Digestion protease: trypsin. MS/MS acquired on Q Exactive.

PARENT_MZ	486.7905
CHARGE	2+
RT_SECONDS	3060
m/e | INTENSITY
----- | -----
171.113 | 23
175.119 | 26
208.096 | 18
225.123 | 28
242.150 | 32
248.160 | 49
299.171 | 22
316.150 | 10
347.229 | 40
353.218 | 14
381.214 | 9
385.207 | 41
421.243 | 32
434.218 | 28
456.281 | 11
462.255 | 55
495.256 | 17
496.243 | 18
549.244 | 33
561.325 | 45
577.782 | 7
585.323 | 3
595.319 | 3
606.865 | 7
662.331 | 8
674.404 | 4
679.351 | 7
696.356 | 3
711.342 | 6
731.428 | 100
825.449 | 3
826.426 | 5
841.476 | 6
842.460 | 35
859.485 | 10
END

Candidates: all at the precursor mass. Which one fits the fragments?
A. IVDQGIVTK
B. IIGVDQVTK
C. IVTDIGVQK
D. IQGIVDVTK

D, that is, IQGIVDVTK. Ion types: b and y; matched: 3 for A, 3 for B, 1 for C and 9 for D.

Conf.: 0.99
Matched peaks:
ion	m/z
y7	731.43
y4	462.26
y2	248.16
y5	561.33
internal-GIVD	385.21
y3	347.23
y8-17	842.46
y8-18^2	421.24
b2	242.15
b2-17	225.12
internal-GI	171.11
b3	299.17
y8	859.49
internal-DVT	316.15
y8-18	841.48
y6	674.40